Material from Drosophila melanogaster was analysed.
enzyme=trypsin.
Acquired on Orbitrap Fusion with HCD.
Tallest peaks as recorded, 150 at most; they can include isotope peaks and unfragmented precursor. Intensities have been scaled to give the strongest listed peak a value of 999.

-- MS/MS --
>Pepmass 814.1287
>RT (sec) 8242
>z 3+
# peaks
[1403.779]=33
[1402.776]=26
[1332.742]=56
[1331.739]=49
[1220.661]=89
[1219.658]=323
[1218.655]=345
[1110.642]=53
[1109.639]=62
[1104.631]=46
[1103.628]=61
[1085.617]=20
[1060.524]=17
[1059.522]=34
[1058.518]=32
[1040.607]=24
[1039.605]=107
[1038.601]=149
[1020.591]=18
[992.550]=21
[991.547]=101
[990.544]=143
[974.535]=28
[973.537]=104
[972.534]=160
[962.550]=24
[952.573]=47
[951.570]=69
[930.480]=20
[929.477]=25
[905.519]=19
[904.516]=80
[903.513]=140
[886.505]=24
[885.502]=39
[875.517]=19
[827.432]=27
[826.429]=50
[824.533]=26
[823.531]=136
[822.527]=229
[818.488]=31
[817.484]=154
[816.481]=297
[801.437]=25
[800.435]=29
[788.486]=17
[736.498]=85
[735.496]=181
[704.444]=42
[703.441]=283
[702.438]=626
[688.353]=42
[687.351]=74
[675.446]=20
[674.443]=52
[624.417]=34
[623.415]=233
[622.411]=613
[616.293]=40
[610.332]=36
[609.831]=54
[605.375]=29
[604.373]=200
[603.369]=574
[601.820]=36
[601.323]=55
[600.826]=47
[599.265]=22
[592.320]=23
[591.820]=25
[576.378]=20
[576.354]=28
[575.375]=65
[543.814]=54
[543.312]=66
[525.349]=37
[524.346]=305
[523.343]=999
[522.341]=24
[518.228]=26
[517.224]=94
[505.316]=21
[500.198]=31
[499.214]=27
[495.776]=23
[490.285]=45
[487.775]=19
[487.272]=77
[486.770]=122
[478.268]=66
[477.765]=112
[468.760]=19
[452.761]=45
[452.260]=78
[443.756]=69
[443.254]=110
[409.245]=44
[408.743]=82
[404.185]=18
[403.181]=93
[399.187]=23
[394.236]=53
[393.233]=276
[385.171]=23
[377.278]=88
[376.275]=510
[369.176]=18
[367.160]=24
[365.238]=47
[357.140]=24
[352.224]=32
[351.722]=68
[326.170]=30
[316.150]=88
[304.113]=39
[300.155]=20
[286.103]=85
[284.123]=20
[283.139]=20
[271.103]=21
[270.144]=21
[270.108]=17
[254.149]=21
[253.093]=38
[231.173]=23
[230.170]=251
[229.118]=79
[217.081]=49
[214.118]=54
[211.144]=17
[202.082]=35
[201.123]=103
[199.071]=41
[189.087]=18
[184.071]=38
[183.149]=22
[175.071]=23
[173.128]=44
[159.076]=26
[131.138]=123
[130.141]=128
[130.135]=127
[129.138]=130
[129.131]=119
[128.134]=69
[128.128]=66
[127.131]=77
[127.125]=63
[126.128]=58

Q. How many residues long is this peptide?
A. It contains 18 residues.

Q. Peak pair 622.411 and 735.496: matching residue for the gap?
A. A residue mass of 113.084, that of leucine or isoleucine (L/I), matches the observed gap of 113.085.

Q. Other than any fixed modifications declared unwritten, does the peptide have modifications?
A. Yes, it is modified: a TMT 6/10/11-plex tag on the N-terminus and a TMT 6/10/11-plex tag on K18.

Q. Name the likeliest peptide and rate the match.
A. (tmt)-YPIVNSSLDLASESLVFK(tmt)
Confidence in the match: very high

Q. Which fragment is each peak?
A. 126.128 reporter ion; 127.125 reporter ion; 127.131 reporter ion; 128.128 reporter ion; 128.134 reporter ion; 129.131 reporter ion; 129.138 reporter ion; 130.135 reporter ion; 130.141 reporter ion; 131.138 reporter ion; 159.076 int. AS; 173.128 int. SL-CO; 175.071 int. SS; 183.149 int. PI-CO; 184.071 int. NS-H2O; 189.087 int. SE-CO; 199.071 int. SE-H2O; 201.123 int. SL; 202.082 int. NS; 211.144 int. PI; 214.118 int. VN; 217.081 int. SE; 229.118 int. LD; 230.170 whole tag; 231.173 whole tag 13C; 286.103 int. SES-H2O; 300.155 int. DLA; 304.113 int. SES; 316.150 int. SLD; 365.238 a1; 376.275 y1; 377.278 y1 13C; 393.233 b1; 394.236 b1 13C; 403.181 int. SSLD; 404.185 int. SSLD 13C; 490.285 b2; 523.343 y2; 524.346 y2 13C; 525.349 y2 13C2; 575.375 a3; 576.378 a3 13C; 603.369 b3; 604.373 b3 13C; 605.375 b3 13C2; 622.411 y3; 623.415 y3 13C; 624.417 y3 13C2; 674.443 a4; 675.446 a4 13C; 702.438 b4; 703.441 b4 13C; 704.444 b4 13C2; 735.496 y4; 736.498 y4 13C; 788.486 a5; 816.481 b5; 817.484 b5 13C; 818.488 b5 13C2; 822.527 y5; 823.531 y5 13C; 824.533 y5 13C2; 875.517 a6; 885.502 b6-H2O; 886.505 b6-H2O 13C; 903.513 b6; 904.516 b6 13C; 905.519 b6 13C2; 951.570 y6; 952.573 y6 13C; 962.550 a7; 972.534 b7-H2O; 973.537 b7-H2O 13C; 974.535 b7-H2O 13C2; 990.544 b7; 991.547 b7 13C; 992.550 b7 13C2; 1020.591 y7-H2O; 1038.601 y7; 1039.605 y7 13C; 1040.607 y7 13C2; 1085.617 b8-H2O; 1103.628 b8; 1104.631 b8 13C; 1109.639 y8; 1110.642 y8 13C; 1218.655 b9; 1219.658 b9 13C; 1220.661 b9 13C2; 1331.739 b10; 1332.742 b10 13C; 1402.776 b11; 1403.779 b11 13C

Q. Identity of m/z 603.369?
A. m/z 603.369 is labelled b3, which refers to the first 3 residues (YPI), charge 1+.

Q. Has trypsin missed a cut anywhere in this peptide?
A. Zero.

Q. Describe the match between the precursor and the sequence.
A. The calculated m/z is 814.1295, so the error is -1.0 ppm.